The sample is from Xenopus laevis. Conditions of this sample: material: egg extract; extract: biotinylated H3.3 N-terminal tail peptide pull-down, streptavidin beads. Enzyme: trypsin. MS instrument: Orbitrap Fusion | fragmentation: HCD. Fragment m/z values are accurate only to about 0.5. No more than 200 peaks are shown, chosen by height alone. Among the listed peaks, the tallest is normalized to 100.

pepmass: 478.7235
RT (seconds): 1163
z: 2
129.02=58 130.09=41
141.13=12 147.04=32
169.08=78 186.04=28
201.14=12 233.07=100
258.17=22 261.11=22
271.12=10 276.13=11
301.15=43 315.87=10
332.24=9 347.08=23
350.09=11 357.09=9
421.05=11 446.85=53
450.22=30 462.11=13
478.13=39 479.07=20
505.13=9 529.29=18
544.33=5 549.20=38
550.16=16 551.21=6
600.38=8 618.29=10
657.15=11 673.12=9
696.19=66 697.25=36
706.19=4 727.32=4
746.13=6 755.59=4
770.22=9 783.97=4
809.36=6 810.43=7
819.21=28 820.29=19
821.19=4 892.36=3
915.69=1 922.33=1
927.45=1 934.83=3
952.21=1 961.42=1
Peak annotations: a2 (233.07), y6 (696.19), y1-H2O (129.02), y5 (549.20), y6+i (697.25), y1 (147.04), y3 (347.08), y2-H2O (258.17), b2 (261.11), y5+i (550.16), y4 (462.11), y2 (276.13), b7 (810.43), y7 (809.36)
Shortlist:
1. M(ox)IFSDAEK - 0.99
Modified residues: oxidation on M1
Formula: C41H65N9O15S
Precursor mass error: +0.4 ppm
Share of listed intensity explained: 43%
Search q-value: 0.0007
Precursor neutral mass: 955.432 Da
Residues whose order the peaks leave open: none